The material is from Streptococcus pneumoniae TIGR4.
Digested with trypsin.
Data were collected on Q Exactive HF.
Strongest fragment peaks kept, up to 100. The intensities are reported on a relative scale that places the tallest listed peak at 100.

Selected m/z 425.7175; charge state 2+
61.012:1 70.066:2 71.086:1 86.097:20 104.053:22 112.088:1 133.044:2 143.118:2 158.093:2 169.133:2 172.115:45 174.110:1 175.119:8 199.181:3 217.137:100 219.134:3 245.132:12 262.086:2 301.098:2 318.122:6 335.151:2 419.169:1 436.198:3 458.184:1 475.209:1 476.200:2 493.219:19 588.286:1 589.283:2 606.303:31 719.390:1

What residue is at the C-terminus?
It is arginine (R).

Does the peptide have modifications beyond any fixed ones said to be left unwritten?
Yes. Present: carbamidomethylation on C6.

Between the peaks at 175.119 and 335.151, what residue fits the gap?
Difference 160.032, in line with cysteine (C) with carbamidomethylation (residue mass 160.031).

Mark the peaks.
175.119 is y1 +R, 335.151 is y2 +C[+57.0215], 436.198 is y3 +T, 493.219 is y4 +G, 606.303 is y5 +L, 719.390 is y6 +I, 245.132 is b2 +MI, 158.093 is y1-NH3, 318.122 is y2-NH3, 419.169 is y3-NH3, 475.209 is y4-H2O, 588.286 is y5-H2O, 589.283 is y5-NH3, 217.137 is a2, 262.086 is TC[+57.0215] internal, 86.097 is imm. L/I, 104.053 is imm. M, 112.088 is imm. R-NH3, 133.044 is imm. C(cam)

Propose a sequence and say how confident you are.
MILGTC[+57.0215]R
Probability: 0.99

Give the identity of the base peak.
Assignment for m/z 217.137: a2, i.e. the first 2 residues (MI), charge 1+, minus CO.

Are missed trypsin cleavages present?
The peptide contains none.

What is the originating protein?
Large ribosomal subunit protein uL2 (rplB, Q97SV2), residues 183 to 189.